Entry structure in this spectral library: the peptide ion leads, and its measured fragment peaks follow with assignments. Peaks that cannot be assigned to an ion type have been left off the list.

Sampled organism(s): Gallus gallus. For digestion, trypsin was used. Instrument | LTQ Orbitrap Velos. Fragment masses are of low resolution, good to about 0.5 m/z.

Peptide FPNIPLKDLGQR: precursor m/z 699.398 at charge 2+
341.14 <83> = b3-H2O,
359.07 <117> = b3,
444.24 <249> = a4,
472.23 <147> = b4,
473.25 <380> = y4,
474.20 <81> = y4 isotope,
520.25 <103> = y9 2+ or b9 2+,
577.52 <87> = y10 2+,
626.09 <189> = y11 2+,
716.48 <40> = y6,
829.60 <32> = y7,
907.51 <45> = b8-H2O,
925.57 <117> = b8,
926.61 <999> = y8,
927.60 <352> = y8 isotope,
1039.72 <125> = y9,
1040.91 <43> = y9 isotope
Assignment confidence: 99%

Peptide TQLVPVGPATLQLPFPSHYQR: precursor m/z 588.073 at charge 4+
230.02 <69> = b2,
343.16 <110> = b3,
442.30 <270> = b4,
443.40 <49> = b4 isotope,
516.49 <485> = y8 2+,
530.45 <126> = b11-H2O 2+,
546.58 <139> = y14-H2O 3+,
552.44 <590> = y14 3+,
630.97 <659> = y17-H2O 3+,
637.09 <999> = y10 2+,
638.40 <98> = b6,
639.55 <22> = b6 isotope,
690.35 <19> = y5,
693.62 <227> = y11 2+,
695.53 <152> = b7,
696.46 <51> = b7 isotope,
779.61 <75> = y13 2+,
787.47 <51> = y6,
828.30 <85> = y14 2+,
856.44 <31> = y15 2+,
863.54 <20> = b9,
1031.53 <30> = y8
Assignment confidence: 99%